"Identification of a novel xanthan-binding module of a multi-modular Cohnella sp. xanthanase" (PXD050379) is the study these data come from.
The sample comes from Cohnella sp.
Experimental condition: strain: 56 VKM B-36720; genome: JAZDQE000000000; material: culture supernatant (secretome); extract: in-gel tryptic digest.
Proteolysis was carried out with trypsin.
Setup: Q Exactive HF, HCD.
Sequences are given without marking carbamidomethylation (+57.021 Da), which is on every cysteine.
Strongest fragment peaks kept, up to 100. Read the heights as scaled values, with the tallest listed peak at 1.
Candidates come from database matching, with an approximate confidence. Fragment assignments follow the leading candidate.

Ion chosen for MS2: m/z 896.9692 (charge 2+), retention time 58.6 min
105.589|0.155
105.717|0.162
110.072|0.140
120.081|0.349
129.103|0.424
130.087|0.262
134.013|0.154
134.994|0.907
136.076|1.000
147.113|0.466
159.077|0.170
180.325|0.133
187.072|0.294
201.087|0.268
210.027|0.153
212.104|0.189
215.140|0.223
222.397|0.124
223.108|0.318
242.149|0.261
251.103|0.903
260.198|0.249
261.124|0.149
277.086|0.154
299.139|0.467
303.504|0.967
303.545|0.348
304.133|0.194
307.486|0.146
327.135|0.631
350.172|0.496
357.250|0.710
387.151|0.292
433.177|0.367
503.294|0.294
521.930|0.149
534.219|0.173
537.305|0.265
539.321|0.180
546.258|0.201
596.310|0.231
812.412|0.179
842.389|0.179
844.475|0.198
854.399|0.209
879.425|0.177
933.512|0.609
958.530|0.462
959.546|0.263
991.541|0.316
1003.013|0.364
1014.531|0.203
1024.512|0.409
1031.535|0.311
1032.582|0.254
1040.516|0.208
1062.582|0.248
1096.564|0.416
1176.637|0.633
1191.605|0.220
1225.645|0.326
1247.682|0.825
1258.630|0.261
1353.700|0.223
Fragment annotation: y1 at 147.113; y2 at 260.198; y5 at 537.305; y9 at 1032.582; y11 at 1176.637; y12 at 1247.682; b3 at 304.133; b4 at 433.177; b5 at 546.258; y1-NH3 at 130.087; a2 at 129.103; int(IAG) at 242.149; immonium Y at 136.076
Peptide: VGM[+15.9949]EIAGSVPWIGGYIK - very high
Modifications: oxidation on M3
Elemental formula: C83H129N19O23S
Calculated mass: 1791.9229 Da
Precursor error: +0.5 ppm
Share of listed intensity explained: 25%
Cleavages seen: 8 of 16
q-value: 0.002
Measured neutral mass: 1791.924 Da
Order taken from the database: V1-M3, G7-S8, V9-I12, G13-Y15